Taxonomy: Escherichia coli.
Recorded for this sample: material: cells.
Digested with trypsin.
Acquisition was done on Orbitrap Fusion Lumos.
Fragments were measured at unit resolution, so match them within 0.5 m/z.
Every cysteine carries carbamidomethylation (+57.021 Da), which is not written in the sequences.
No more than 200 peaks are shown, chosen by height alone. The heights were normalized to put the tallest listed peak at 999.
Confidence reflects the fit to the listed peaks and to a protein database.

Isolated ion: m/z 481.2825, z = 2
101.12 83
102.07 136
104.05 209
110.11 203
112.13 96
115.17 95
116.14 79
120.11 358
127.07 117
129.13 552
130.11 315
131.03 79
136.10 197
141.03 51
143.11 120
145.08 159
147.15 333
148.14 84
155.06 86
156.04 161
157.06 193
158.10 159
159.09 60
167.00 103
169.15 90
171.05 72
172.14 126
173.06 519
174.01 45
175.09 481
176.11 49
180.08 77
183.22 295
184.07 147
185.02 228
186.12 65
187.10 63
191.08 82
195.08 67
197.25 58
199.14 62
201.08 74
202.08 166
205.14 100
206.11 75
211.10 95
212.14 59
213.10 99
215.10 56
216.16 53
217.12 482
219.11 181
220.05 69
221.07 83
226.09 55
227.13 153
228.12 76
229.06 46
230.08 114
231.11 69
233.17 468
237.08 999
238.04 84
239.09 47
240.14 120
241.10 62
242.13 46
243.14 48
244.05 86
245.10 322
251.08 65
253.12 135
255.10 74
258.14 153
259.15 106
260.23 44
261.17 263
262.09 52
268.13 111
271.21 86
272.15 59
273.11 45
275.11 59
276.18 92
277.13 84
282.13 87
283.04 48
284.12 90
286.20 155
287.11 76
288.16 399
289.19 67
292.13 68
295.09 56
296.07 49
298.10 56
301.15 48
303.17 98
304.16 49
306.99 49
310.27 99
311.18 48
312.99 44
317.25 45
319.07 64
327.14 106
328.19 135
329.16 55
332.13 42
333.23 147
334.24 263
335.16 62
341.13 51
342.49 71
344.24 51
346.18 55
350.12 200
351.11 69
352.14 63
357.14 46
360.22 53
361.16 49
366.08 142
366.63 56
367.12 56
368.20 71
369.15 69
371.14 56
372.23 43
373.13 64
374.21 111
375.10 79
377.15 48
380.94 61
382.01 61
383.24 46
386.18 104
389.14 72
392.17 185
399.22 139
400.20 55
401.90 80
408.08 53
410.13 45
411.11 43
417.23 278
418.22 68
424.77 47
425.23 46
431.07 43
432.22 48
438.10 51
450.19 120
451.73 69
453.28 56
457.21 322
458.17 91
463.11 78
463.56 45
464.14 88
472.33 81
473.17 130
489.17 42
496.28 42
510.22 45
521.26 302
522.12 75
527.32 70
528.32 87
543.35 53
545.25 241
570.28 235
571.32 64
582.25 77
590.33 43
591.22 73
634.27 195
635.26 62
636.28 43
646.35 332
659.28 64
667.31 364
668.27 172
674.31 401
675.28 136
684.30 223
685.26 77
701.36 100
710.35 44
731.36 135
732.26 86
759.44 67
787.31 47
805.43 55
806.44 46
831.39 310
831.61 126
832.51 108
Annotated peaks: 120.11 is imm. F, 157.06 is y1-18, 175.09 is y1, 233.17 is a2, 243.14 is b2-18, 261.17 is b2, 288.16 is y2, 399.22 is b3-18 or y3-18, 417.23 is y3 or b3, 472.33 is p-18^2, 545.25 is y4 or b4, 674.31 is b5, 675.28 is b5 isotope, 684.30 is y5-17, 685.26 is y5-17 isotope, 701.36 is y5
Candidates, best first:
- LFRQELR (prob. 99%)
Modified residues: none | Calculated mass: 960.5505 Da | Precursor error: -0.1 ppm | Explained intensity: 16% | Bond coverage: 3 of 6 | From protein: CDP-diacylglycerol--serine O-phosphatidyltransferase PssA (pssA, P23830) | Position in protein: 217-223 | Observed mass: 960.550 Da | Order taken from the database: L1-F2, R3-E5